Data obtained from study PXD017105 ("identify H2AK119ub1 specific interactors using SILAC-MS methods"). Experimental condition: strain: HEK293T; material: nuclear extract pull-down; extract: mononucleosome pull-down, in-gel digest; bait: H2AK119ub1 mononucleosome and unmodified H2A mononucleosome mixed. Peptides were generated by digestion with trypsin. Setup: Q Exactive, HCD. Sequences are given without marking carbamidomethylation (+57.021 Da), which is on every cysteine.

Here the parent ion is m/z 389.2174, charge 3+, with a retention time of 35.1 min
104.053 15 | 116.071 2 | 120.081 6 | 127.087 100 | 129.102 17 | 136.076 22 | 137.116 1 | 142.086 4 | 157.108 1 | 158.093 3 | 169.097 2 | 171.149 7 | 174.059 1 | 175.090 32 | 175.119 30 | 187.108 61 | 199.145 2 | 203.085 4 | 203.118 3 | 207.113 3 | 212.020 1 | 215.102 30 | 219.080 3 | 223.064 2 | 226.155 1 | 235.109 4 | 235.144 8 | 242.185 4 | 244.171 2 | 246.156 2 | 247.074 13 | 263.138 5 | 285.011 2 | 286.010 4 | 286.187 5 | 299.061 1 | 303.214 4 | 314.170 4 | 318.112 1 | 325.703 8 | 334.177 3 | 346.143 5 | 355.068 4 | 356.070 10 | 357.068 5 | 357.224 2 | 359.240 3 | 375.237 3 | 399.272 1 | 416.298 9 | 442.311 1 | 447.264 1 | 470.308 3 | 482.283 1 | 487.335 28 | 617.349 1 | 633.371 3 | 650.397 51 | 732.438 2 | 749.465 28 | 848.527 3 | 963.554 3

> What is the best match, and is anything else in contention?
AMDVVYALKR (99%)

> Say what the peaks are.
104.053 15 immonium M | 116.071 2 none | 120.081 6 none | 127.087 100 none | 129.102 17 none | 136.076 22 immonium Y | 137.116 1 none | 142.086 4 none | 157.108 1 y1-H2O | 158.093 3 y1-NH3 | 169.097 2 none | 171.149 7 int VV-CO | 174.059 1 none | 175.090 32 a2 | 175.119 30 y1 | 187.108 61 int DV-CO | 199.145 2 int VV | 203.085 4 b2 | 203.118 3 none | 207.113 3 int YA-CO | 212.020 1 none | 215.102 30 int DV | 219.080 3 int MD-CO | 223.064 2 none | 226.155 1 none | 235.109 4 int YA | 235.144 8 int VY-CO | 242.185 4 int LK | 244.171 2 y4^2 | 246.156 2 none | 247.074 13 int MD | 263.138 5 int VY | 285.011 2 none | 286.010 4 none | 286.187 5 y2-NH3 | 299.061 1 none | 303.214 4 y2 | 314.170 4 int DVV | 318.112 1 b3 | 325.703 8 y5^2 | 334.177 3 int VYA | 346.143 5 int MDV | 355.068 4 none | 356.070 10 none | 357.068 5 none | 357.224 2 none | 359.240 3 none | 375.237 3 y6^2 | 399.272 1 y3-NH3 | 416.298 9 y3 | 442.311 1 none | 447.264 1 none | 470.308 3 y4-NH3 | 482.283 1 y8^2 | 487.335 28 y4 | 617.349 1 none | 633.371 3 y5-NH3 | 650.397 51 y5 | 732.438 2 y6-NH3 | 749.465 28 y6 | 848.527 3 y7 | 963.554 3 y8

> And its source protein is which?
Histone H4 (H4C1, P62805), residues 84 to 93.

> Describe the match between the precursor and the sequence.
Theoretical m/z = 389.2181, thus error = -1.8 ppm.

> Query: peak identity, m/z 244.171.
m/z 244.171 is identified as y4^2, representing the last 4 residues (ALKR), charge 2+.